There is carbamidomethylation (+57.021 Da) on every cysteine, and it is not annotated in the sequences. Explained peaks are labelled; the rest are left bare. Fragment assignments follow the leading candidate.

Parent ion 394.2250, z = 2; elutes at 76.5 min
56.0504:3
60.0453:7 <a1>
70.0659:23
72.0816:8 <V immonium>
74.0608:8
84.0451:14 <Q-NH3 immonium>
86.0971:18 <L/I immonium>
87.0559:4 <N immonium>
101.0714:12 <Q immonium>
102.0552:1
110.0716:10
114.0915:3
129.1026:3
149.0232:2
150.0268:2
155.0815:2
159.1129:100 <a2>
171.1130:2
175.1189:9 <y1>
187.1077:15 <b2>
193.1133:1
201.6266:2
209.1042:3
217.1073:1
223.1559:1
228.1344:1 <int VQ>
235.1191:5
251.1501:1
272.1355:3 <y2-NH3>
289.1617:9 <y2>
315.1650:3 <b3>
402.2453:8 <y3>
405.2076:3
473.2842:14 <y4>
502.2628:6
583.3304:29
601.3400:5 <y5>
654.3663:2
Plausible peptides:
1) SVQALNR	0.98
Mods: none | Precursor error: +0.8 ppm | Bonds covered: 5 of 6 | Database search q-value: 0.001 | Protein: Ribosome-recycling factor (frr, A0AB36S0X4) | Protein positions: 16-22 | Species: Helicobacter pylori | Stretches of unproven order: S1-V2

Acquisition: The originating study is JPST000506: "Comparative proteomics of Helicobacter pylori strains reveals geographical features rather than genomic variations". Experimental condition: organism: Helicobacter pylori. The proteins underwent trypsin digestion.